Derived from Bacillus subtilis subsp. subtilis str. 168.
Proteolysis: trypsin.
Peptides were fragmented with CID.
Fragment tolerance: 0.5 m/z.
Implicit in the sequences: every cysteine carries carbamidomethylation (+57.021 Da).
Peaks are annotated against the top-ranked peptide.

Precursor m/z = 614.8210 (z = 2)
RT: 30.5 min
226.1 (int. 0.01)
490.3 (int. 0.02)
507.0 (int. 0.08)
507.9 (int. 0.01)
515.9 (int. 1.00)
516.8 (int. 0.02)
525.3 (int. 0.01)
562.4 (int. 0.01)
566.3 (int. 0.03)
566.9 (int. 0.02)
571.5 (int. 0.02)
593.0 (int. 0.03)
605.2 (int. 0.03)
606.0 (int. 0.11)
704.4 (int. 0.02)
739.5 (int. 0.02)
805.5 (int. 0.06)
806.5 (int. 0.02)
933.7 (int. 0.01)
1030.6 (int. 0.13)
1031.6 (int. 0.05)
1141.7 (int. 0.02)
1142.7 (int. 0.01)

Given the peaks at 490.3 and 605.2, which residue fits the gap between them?
Measured gap 114.9 versus residue mass 115.0: a match to aspartate (D).

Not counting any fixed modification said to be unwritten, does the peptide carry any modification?
Modifications to report: none.

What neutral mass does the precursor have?
The neutral mass is 1227.627 Da, from (m/z − 1.00728) × 2.

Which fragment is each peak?
  490.3 y4+
  507.0 y9-H2O++
  515.9 y9++
  525.3 b5+
  566.3 y10++
  605.2 y5+
  606.0 p-H2O++
  704.4 y6+
  739.5 b7+
  805.5 y7+
  806.5 y7+ isotope
  1030.6 y9+
  1031.6 y9+ isotope

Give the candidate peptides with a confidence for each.
PTPQTVDALMR (99%)